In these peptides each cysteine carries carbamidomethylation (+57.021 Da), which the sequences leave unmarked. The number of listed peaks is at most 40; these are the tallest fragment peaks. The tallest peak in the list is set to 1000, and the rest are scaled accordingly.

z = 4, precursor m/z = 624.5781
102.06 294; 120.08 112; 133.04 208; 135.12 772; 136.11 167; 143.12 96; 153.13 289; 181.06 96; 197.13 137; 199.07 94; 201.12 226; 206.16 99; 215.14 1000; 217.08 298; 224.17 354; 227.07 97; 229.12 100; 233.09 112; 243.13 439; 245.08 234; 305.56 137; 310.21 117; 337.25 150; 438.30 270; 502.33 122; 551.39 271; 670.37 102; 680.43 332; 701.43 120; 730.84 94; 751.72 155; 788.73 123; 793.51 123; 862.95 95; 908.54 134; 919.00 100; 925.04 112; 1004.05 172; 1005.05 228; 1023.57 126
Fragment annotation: 102.06 is immonium E, 133.04 is immonium C(cam), 135.12 is y1-H2O, 136.11 is y1-NH3, 153.13 is y1, 199.07 is SE-H2O internal, 201.12 is DI-CO internal, 206.16 is y2-H2O, 215.14 is a2, 217.08 is SE internal, 224.17 is y2, 227.07 is ED-H2O internal, 229.12 is DI internal, 243.13 is b2, 245.08 is ED internal, 337.25 is y3, 438.30 is y4, 551.39 is y5, 670.37 is y17(3+), 680.43 is y6, 751.72 is y19(3+), 793.51 is y7, 908.54 is y8, 925.04 is y16(2+), 1005.05 is y17(2+), 1023.57 is y9
Candidate peptides:
1. LEDECSELK(+6.02)K(+6.02)DIDDLELTLAK(+6.02) | 0.99
Modifications: a heavy SILAC label on K9, a heavy SILAC label on K10 and a heavy SILAC label on K21
Formula: C87[13C]18H177N25O41S
Calculated mass: 2494.2858 Da
Mass error: -1.0 ppm
Cleavages seen: 12 of 20
Neutral mass: 2494.283 Da
Order not fixed by the main ion series: L1-E2, D3-E4, S6-I12

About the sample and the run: This sample is of Mus musculus origin. Recorded for this sample: treatment: pulsed SILAC heavy lysine diet. enzyme=trypsin. Acquired with HCD fragmentation.